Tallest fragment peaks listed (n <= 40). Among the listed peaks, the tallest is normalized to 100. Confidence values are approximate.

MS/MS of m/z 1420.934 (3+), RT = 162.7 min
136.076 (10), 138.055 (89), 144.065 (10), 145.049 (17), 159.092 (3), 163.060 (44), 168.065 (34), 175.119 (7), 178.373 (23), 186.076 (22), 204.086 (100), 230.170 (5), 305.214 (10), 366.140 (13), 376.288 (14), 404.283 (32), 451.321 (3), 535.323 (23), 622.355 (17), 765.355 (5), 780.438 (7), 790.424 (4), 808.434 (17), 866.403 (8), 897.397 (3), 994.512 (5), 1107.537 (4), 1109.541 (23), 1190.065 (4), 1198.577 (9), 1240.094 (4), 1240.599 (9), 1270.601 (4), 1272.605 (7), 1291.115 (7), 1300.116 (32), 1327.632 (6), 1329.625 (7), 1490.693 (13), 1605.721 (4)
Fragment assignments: y1 at 175.119; b1 at 404.283; b2 at 535.323; b3 at 622.355; b4 at 808.434; b5 at 994.512; b6 at 1109.541; b7 at 1272.605; b8 at 1329.625; b4-H2O at 790.424; a1 at 376.288; a4 at 780.438; HexNAc fragment oxonium at 138.055; HexNAc fragment oxonium at 144.065; HexNAc-2H2O oxonium at 168.065; HexNAc-H2O oxonium at 186.076; HexNAc oxonium at 204.086; HexHexNAc oxonium at 366.140; Y0++ at 1198.577; Y1++ at 1300.116; Imm-Y at 136.076; Imm-W at 159.092; tag ion at 305.214
Top hit: [TMTpro]-VMSWWDYGYQITAMAN[Glycan:HexNAc2Hex9]R, probable, 90%
Mods: a TMTpro tag on the N-terminus and an N-glycan of composition HexNAc2Hex9 on N16; Chemical formula: C173[13C]7H275N27[15N]2O84S2; Calculated monoisotopic mass: 4259.7756 Da; Explained intensity: 75%; Bond coverage: 9 of 16; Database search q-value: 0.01; Organism: Mus musculus; Measured neutral mass: 4259.780 Da; Stretches of unproven order: Y9-N16

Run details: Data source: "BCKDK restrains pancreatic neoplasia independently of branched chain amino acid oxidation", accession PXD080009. Derived from Mus musculus. Mouse pancreas tissue from a KRAS G12D PanIN model was analysed to study the role of BCKDK and BCKDH complex loss in pancreatic neoplasia. Phosphopeptides were enriched and quantified with TMT 16-plex labelling. The digest was prepared with trypsin. MS/MS on Orbitrap Fusion Lumos, fragmentation by HCD.